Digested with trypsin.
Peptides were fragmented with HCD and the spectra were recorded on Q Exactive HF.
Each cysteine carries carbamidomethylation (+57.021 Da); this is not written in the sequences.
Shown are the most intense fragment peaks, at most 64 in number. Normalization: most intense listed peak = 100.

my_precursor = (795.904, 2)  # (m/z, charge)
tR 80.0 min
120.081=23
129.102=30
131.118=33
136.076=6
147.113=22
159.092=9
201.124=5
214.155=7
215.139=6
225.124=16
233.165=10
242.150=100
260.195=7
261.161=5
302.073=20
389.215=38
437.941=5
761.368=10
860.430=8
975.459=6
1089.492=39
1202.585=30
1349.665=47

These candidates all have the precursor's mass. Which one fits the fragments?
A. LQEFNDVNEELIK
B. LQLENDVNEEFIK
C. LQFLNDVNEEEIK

The answer is LQFLNDVNEEEIK, option C. Counting the matched b and y ions gives 5 for A, 4 for B and 10 for C.

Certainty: confident, 99%
Peak labels: 120.081 [immonium F], 129.102 [y1-18], 147.113 [y1], 214.155 [a2], 225.124 [b2-17], 233.165 [int(FL-28)], 242.150 [b2], 260.195 [y2], 261.161 [int(FL)], 389.215 [b3], 761.368 [y6], 860.430 [y7], 975.459 [y8], 1089.492 [y9], 1202.585 [b10], 1349.665 [y11]